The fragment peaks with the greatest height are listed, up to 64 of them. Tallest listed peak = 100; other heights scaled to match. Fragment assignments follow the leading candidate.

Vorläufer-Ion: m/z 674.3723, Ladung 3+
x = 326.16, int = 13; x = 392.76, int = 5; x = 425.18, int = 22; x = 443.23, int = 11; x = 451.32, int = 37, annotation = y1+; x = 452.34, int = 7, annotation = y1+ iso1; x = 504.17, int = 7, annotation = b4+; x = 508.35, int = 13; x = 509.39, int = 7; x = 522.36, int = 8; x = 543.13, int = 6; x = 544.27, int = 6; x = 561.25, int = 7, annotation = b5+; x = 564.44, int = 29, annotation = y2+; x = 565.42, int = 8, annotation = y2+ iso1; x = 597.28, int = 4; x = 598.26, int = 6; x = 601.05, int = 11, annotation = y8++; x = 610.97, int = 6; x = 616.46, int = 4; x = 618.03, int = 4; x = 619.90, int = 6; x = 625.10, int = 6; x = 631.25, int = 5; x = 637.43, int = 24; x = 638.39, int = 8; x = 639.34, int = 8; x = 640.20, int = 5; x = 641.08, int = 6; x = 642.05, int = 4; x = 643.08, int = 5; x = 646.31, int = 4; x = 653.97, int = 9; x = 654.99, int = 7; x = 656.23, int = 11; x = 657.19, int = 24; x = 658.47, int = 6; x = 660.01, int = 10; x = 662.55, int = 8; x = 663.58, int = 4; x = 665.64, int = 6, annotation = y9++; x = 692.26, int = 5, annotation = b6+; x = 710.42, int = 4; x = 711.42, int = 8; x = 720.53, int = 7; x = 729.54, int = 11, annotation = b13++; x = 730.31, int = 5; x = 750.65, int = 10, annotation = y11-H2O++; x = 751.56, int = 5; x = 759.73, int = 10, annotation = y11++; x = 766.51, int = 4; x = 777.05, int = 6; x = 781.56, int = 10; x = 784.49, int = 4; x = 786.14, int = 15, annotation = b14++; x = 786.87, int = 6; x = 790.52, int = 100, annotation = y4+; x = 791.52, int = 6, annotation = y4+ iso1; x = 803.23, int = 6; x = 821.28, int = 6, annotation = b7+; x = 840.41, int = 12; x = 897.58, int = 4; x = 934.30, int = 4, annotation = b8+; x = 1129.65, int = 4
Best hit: [Acetyl]-MDQSGMEIPVTLIIK[TMTpro]
Confidence: 0.99
Other contenders: n/a
Modifications: acetylation on the N-terminus and a TMTpro tag on K15
Formula: C83[13C]7H154N18[15N]2O27S2
Precursor error: +2.0 ppm
Matched intensity: 44%
From protein: Homocysteine-responsive endoplasmic reticulum-resident ubiquitin-like domain member 2 protein (HERPUD2, Q9BSE4)
Location: 1-15
Species: Homo sapiens
Observed mass: 2020.095 Da
Order taken from the database: M1-S4, P9-T11

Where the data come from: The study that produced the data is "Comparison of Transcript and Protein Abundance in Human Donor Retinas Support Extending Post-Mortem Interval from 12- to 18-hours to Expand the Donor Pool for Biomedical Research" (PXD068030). Sample source (organism): Homo sapiens. Conditions of this sample: material: retina (macular punch inferior to fovea); mixed in multiplex: post-mortem interval 12 h and 18 h, 7 donors; fraction: high pH fraction 26% acetonitrile. The digestion used trypsin. Acquired on Orbitrap Eclipse with CID. MS2 resolution: low (0.5 m/z tolerance).